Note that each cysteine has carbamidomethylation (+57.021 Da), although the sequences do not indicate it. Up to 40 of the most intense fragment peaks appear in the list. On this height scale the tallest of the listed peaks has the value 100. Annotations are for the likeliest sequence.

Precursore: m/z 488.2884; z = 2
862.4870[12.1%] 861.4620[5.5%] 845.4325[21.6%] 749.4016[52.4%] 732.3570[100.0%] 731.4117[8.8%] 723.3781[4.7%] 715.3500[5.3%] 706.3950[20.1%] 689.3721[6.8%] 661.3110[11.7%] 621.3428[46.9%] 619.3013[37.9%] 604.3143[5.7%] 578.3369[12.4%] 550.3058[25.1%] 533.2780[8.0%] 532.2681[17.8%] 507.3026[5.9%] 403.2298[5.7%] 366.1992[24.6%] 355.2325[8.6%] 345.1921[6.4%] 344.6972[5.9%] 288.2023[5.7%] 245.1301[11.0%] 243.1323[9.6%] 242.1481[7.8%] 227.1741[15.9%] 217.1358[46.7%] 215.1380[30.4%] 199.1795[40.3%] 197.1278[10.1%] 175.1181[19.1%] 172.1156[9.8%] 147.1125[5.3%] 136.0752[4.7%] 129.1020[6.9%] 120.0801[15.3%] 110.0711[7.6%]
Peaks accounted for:
175.1181: y1
550.3058: y4
621.3428: y5
749.4016: y6
862.4870: y7
227.1741: b2
355.2325: b3
533.2780: y4-NH3
604.3143: y5-NH3
199.1795: a2
120.0801: imm. F
Top hit: ILQAGFK(+43.01)R 90%
PTMs: carbamylation on K7 | Elemental formula: C44H74N14O11 | Precursor error: -4.0 ppm | Share of listed intensity explained: 35% | Cleavages seen: 5 of 7 | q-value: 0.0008 | Protein: Microtubule-associated protein RP/EB family member 1 (MAPRE1, Q15691) | Protein positions: 77-84 | Observed mass: 974.562 Da | Residues the ladder does not order: G5-K7

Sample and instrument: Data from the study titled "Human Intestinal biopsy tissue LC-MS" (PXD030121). The sample material stems from Homo sapiens. Recorded for this sample: material: colon biopsy tissue; clinical group: severe ulcerative colitis; treatment: none (no infliximab history). Peptides were produced with trypsin as the protease. Spectra were acquired by HCD fragmentation; the instrument was Orbitrap Exploris 480.